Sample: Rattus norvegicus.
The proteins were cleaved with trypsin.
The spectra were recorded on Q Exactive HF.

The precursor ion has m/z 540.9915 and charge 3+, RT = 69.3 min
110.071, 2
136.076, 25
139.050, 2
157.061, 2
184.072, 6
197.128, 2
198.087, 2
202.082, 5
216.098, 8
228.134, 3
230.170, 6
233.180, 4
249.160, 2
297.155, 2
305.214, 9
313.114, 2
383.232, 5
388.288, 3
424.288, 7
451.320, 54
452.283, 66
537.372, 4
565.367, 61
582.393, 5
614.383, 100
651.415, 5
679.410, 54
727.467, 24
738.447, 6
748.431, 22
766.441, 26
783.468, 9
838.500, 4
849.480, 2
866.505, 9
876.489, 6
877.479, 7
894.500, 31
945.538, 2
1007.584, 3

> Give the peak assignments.
imm. Y: 136.076
int NS-H2O: 184.072
int SQ-H2O: 198.087
int NS: 202.082
int SQ: 216.098
int LN: 228.134
cleaved tag: 305.214
a1+: 424.288
y1+: 451.320
b1+: 452.283
a2+: 537.372
b2+: 565.367
y2+: 614.383
a3+: 651.415
b3+: 679.410
y3+: 727.467
a4+: 738.447
b4-H2O+: 748.431
b4+: 766.441
y4-NH3+: 838.500
a5+: 866.505
b5-H2O+: 876.489
b5-NH3+: 877.479
b5+: 894.500
b6+: 1007.584

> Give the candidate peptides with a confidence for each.
(+304.21)-FLNSQIYK(+304.21)
Reliability: 0.99

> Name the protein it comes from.
Regulator of G-protein signaling 17 (Predicted), isoform CRA_a (Rgs17, A6KIP2), residues 190 to 197.

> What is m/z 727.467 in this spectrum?
It is y3+ at m/z 727.467: the last 3 residues (IYK), charge 1+.

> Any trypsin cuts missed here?
There are none.